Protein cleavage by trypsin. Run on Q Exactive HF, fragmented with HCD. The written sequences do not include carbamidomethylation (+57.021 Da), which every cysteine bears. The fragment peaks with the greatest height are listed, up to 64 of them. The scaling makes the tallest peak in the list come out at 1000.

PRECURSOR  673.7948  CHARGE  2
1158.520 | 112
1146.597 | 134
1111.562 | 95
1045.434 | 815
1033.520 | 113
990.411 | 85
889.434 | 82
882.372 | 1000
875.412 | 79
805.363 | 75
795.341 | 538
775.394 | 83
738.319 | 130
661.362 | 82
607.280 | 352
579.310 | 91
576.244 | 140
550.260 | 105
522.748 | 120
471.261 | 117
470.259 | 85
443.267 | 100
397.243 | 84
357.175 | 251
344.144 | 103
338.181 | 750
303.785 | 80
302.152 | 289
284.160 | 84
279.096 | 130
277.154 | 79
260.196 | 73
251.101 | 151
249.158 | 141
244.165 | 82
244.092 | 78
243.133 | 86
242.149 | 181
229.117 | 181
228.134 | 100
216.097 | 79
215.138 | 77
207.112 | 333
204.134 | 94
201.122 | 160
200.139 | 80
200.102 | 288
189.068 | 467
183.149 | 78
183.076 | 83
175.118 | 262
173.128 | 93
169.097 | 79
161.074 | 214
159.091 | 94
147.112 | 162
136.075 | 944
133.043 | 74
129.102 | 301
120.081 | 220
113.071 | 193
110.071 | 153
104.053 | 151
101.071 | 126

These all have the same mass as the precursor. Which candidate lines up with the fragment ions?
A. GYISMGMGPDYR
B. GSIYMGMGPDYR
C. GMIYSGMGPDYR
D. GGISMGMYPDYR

Option C: GMIYSGMGPDYR.

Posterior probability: 0.99
Ion assignments: 104.05 = imm M, 136.08 = imm Y, 161.07 = a2, 175.12 = y1, 189.07 = b2, 249.16 = int(IY-CO), 251.10 = int(YS), 277.15 = int(IY), 279.10 = int(DY), 302.15 = b3, 338.18 = y2, 550.26 = y4, 607.28 = y5, 738.32 = y6, 795.34 = y7, 882.37 = y8, 1045.43 = y9, 1158.52 = y10